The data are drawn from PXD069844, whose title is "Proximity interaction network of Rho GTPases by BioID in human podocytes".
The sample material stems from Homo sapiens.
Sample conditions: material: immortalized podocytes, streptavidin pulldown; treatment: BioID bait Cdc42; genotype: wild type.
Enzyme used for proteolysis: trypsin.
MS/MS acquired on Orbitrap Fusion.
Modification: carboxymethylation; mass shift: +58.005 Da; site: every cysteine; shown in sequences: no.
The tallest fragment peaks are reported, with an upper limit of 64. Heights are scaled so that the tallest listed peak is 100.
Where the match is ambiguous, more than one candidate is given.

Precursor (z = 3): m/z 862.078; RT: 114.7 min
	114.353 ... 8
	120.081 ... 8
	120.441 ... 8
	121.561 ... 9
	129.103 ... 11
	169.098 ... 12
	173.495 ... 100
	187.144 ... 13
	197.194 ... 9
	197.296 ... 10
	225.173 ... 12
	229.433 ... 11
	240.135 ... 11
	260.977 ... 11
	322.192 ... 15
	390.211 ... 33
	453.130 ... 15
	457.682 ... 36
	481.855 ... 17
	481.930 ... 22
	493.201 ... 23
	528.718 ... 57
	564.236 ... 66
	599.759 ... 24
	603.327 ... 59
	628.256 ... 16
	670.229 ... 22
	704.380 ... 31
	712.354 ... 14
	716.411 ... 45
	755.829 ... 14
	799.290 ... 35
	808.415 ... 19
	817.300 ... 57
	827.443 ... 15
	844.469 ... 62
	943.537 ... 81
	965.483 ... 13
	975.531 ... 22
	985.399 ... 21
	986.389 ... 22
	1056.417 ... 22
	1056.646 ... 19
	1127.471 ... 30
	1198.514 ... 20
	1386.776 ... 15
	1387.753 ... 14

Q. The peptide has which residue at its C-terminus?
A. R = arginine.

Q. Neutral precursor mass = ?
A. In daltons, 2583.212, from (m/z − 1.00728) × 3.

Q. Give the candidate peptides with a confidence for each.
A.
* [+42.0106]-AGGHCGSFPAAAAGSGEIVQLNVGGTR (99%)

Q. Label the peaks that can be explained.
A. 943.537: y9, 564.236: b12^2, 844.469: y8, 603.327: y6, 817.300: b8, 528.718: b11^2, 716.411: y7, 457.682: b9^2, 799.290: b8-H2O, 390.211: y4, 1127.471: b12, 599.759: b13^2, 493.201: b10^2, 670.229: b7, 1056.417: b11, 985.399: b10, 1198.514: b13, 628.256: b14^2, 827.443: y8-NH3, 169.098: internal PA, 240.135: internal PAA, 120.081: immonium F

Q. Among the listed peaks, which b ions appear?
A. b7, b8, b9, b10, b11, b12, b13 and b14.

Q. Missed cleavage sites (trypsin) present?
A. There are none.

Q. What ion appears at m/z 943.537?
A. Peak at m/z 943.537, assigned y9: the last 9 residues (VQLNVGGTR), charge 1+.

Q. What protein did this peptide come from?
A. BTB/POZ domain-containing protein KCTD3 (KCTD3, Q9Y597), residues 2 to 28.